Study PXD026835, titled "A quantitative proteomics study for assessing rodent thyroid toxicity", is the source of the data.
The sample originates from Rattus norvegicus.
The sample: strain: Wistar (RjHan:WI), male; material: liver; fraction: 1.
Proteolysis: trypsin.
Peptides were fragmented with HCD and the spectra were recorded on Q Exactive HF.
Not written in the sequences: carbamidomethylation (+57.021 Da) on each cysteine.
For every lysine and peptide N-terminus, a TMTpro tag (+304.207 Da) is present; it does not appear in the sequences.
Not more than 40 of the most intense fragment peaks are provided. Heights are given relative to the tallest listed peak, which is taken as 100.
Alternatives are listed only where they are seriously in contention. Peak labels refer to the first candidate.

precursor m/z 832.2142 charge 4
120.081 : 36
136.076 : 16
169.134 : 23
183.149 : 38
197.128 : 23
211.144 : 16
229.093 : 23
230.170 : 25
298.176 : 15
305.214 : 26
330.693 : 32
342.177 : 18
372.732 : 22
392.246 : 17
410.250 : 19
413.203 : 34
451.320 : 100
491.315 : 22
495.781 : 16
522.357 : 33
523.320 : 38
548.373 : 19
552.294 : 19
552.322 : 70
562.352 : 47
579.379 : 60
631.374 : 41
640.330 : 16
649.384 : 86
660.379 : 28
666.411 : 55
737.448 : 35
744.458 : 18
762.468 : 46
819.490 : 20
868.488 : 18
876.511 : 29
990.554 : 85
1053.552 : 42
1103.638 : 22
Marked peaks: 120.081 (Imm-F), 169.134 (int. PV-CO), 183.149 (int. PI-CO), 197.128 (int. PV), 211.144 (int. PI), 229.093 (int. GGN), 298.176 (int. SPI), 305.214 (whole tag), 342.177 (int. IGGN), 392.246 (b1), 413.203 (int. PISD), 451.320 (y1), 491.315 (b2), 522.357 (y2), 562.352 (b3), 579.379 (y3), 631.374 (b4-H2O), 640.330 (int. PISDLN), 649.384 (b4), 666.411 (y4), 737.448 (y5), 744.458 (b5-H2O), 762.468 (b5), 819.490 (b6), 868.488 (y6), 876.511 (b7), 990.554 (b8), 1103.638 (b9)
Sequence: SVASIGGNIITASPISDLNPVFMASGAK - 99%
Molecular formula: C135[13C]14H247N33[15N]4O45S
Monoisotopic mass: 3324.8249 Da
Error: +0.9 ppm
Matched intensity: 74%
Bonds covered: 15 of 27
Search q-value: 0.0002
Protein: Xanthine dehydrogenase/oxidase (Xdh, P22985)
Position in protein: 343-370
Organism: Rattus norvegicus